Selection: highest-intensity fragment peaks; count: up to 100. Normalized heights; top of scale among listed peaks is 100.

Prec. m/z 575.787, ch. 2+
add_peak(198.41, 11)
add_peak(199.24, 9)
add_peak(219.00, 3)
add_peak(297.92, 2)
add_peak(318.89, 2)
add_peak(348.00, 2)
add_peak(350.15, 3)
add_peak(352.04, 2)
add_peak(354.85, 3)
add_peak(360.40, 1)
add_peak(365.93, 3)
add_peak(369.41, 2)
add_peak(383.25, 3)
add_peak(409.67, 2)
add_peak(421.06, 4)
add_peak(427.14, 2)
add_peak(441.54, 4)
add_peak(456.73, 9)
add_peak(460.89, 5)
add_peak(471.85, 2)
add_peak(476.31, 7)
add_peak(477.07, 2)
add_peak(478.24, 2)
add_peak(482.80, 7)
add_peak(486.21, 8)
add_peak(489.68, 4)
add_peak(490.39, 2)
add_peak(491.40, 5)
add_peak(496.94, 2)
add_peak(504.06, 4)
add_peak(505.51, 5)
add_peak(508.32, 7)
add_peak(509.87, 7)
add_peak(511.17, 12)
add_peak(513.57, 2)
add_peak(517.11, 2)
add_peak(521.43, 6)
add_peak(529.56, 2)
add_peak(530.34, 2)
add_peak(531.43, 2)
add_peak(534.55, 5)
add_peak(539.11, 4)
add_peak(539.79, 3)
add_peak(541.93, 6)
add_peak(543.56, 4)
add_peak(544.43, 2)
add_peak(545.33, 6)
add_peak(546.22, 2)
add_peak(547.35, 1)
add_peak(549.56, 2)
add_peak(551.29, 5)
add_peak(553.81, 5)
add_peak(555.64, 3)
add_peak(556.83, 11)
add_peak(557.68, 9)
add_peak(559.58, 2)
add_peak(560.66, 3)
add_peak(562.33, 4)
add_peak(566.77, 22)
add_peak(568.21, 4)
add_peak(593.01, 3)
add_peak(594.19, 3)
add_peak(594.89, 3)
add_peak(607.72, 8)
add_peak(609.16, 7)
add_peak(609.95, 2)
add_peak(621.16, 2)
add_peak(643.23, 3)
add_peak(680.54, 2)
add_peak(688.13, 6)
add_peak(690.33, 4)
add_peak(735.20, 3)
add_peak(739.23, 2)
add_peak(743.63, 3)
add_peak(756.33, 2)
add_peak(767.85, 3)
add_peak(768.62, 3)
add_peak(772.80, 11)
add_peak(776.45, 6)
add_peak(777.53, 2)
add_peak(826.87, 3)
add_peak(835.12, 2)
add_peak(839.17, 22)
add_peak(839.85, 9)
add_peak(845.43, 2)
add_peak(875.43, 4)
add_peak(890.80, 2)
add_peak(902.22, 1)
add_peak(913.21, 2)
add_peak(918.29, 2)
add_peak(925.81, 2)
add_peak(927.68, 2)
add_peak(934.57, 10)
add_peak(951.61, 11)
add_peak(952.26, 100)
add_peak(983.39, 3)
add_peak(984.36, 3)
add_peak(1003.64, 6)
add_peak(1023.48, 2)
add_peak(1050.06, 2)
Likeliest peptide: VVLDDTETMK
Match probability: 95%
Chemical formula: C48H83N11O19S
Calculated mass: 1149.5587 Da
Matched intensity: 30%
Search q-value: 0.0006
Taxon: Desulfovibrio falkowii
Labelled peaks: y4 at 508.32, prec-H2O++ at 566.77, y5 at 609.16, b6 at 643.23, y7 at 839.17, y8 at 952.26

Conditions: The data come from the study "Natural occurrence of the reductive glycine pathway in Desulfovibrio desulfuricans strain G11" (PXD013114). Sample origin: Desulfovibrio falkowii. Tests whether Desulfovibrio desulfuricans strain G11 fixes CO2 through the reductive glycine pathway. Label-free proteomes of cells grown autotrophically (H2/CO2/sulphate) were compared with cells grown heterotrophically with added acetate (acetate/H2/CO2/sulphate), in biological replicates; only two heterotrophic runs are in this set. Sample conditions: strain: G11 (DSM 7057); material: cells; medium: heterotrophic (acetate/H2/CO2/sulphate); time: late exponential phase. The proteins underwent trypsin digestion. MS/MS on LTQ Orbitrap, fragmentation by CID. Fragment masses are of low resolution, good to about 0.5 m/z.